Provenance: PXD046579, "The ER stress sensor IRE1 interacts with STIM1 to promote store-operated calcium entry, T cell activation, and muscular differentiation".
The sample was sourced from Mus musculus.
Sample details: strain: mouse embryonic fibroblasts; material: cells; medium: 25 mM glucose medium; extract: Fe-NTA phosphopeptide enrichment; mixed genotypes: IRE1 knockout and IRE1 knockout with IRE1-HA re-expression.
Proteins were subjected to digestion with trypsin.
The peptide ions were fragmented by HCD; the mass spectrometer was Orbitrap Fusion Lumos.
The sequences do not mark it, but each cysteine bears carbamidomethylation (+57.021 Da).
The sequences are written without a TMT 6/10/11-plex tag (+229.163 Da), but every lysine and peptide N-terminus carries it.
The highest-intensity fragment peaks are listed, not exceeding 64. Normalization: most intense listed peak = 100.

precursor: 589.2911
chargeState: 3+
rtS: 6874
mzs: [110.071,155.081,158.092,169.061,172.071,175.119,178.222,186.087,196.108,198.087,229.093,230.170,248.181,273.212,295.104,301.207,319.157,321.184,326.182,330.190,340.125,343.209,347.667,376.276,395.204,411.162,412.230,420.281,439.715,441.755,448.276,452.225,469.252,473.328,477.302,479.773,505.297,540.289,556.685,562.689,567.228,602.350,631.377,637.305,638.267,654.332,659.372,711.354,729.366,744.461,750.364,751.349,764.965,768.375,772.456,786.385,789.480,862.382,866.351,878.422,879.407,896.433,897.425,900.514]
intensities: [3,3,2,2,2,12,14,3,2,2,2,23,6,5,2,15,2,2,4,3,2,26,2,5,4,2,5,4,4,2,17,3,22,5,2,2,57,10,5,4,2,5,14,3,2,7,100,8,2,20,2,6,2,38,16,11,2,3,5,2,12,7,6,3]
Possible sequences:
#1 AFGPGLQGGNAGS[+79.9663]PAR: secure, 99%
Modifications: phosphorylation on S13; Elemental formula: C70[13C]4H118N22[15N]O25P; Calculated mass: 1764.8511 Da; Precursor mass error: +0.2 ppm; Explained intensity: 78%; Bond coverage: 11 of 15; Neutral mass: 1764.851 Da; Stretches of unproven order: G8-N10, G12-S13, P14-A15
Labelled peaks: [(659.372, "b5"), (505.297, "b3"), (768.375, "y9-H3PO4"), (343.209, "y3"), (230.170, "whole tag"), (469.252, "y5-H3PO4"), (744.461, "a6"), (448.276, "b2"), (772.456, "b6"), (301.207, "b1"), (631.377, "a5"), (175.119, "y1"), (540.289, "y6-H3PO4"), (711.354, "y8-H3PO4"), (654.332, "y7-H3PO4"), (896.433, "y10-H3PO4"), (273.212, "a1"), (866.351, "y9"), (602.350, "b4"), (412.230, "y4-H3PO4"), (326.182, "y3-NH3"), (420.281, "a2"), (900.514, "b7"), (155.081, "int GP"), (186.087, "int QG"), (477.302, "a3"), (158.092, "y1-NH3"), (638.267, "y6"), (567.228, "y5"), (172.071, "int GN"), (229.093, "int GGN")]